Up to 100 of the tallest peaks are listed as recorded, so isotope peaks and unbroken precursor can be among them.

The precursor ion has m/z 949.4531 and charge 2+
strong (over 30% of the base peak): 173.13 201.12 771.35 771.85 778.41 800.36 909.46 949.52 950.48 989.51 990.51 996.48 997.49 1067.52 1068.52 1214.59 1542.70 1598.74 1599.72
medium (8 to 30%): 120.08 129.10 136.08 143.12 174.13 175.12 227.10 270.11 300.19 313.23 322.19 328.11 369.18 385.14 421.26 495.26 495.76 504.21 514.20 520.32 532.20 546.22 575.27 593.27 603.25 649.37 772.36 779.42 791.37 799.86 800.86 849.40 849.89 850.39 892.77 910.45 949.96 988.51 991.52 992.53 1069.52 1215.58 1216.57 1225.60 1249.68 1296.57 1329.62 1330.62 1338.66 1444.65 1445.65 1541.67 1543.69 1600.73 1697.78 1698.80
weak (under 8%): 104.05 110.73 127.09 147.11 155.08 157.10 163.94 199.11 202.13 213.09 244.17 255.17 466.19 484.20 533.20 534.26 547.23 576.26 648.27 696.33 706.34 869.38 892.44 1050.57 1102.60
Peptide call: TVVGPDDFASMEEVVFR, secure, 99%
Modifications: none; Chemical formula: C84H128N20O28S; Monoisotopic mass: 1896.8928 Da; Precursor error: -0.6 ppm; Explained intensity: 62%; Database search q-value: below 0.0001; Species: Cellulophaga lytica; Precursor neutral mass: 1896.892 Da; Residues the ladder does not order: T1-V2
Fragment annotation:
175.12  y1
322.19  y2
421.26  y3
520.32  y4
649.37  y5
778.41  y6
909.46  y7
996.48  y8
1067.52  y9
534.26  y9++
1214.59  y10
1329.62  y11
1444.65  y12
771.35  y13++
1598.74  y14
799.86  y14++
1697.78  y15
849.40  y15++
201.12  b2
300.19  b3
173.13  a2
127.09  int(GP-CO)
129.10  int(VG-CO)
155.08  int(GP)
157.10  int(VG)
213.09  int(PD)
270.11  int(GPD)
328.11  int(PDD)
369.18  int(VGPD)
385.14  int(GPDD)
104.05  immonium M
120.08  immonium F
174.13  a2 isotope
202.13  b2 isotope
771.85  y13++ isotope
772.36  y13++ 2nd isotope
779.42  y6 isotope
800.36  y14++ isotope
800.86  y14++ 2nd isotope
910.45  y7 isotope
997.49  y8 isotope
1068.52  y9 isotope
1069.52  y9 2nd isotope
1215.58  y10 isotope
1330.62  y11 isotope
1445.65  y12 isotope
1698.80  y15 isotope

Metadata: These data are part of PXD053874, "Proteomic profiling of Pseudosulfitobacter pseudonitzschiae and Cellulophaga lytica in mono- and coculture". Organisms in this study: Cellulophaga lytica and Pseudosulfitobacter pseudonitzschiae. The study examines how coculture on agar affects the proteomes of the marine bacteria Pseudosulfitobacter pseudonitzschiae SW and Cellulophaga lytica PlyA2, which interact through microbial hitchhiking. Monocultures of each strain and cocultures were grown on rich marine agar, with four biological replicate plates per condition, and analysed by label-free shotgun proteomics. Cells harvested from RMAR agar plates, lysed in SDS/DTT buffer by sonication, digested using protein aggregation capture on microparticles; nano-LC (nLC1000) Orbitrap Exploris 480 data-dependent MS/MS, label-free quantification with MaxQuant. Sample details: material: cells from agar colonies; medium: RMAR agar (1.2% agar). The protein sample was treated with trypsin for digestion. For these measurements the instrument was Orbitrap Exploris 480 and fragmentation was done by HCD.